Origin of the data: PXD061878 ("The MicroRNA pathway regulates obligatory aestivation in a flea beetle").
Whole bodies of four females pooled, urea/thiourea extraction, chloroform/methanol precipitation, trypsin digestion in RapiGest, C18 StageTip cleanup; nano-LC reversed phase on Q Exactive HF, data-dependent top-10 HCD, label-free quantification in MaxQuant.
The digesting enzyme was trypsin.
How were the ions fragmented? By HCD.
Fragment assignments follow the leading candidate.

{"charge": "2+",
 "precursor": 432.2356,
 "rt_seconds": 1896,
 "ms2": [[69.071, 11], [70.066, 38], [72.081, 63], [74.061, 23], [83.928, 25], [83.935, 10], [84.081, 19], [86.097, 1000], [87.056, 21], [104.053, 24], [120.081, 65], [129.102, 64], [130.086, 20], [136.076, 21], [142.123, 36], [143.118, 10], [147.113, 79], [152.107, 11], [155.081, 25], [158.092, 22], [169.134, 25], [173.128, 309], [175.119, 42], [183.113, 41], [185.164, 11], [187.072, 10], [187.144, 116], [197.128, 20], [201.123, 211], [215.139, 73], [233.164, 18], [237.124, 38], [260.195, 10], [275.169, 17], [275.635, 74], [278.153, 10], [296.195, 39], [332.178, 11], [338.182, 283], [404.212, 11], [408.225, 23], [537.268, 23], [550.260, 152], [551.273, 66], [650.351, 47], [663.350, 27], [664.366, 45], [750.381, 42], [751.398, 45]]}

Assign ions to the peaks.
70.07 [immonium P], 86.10 [immonium L/I], 136.08 [immonium Y], 158.09 [y1-NH3], 173.13 [a2], 175.12 [y1], 183.11 [b2-H2O], 201.12 [b2], 275.64 [y4 2+], 296.20 [b3-H2O], 332.18 [y5 2+], 338.18 [y2], 550.26 [y4], 663.35 [y5], 750.38 [y6]

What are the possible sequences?
  ISIPDYR - 98%

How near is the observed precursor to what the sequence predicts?
Taking 432.2347 as the calculated m/z, the error equals +2.1 ppm.

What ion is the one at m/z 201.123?
At m/z 201.123 the ion is b2, which denotes the first 2 residues (IS), charge 1+.

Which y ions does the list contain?
y1, y2, y4, y5 and y6.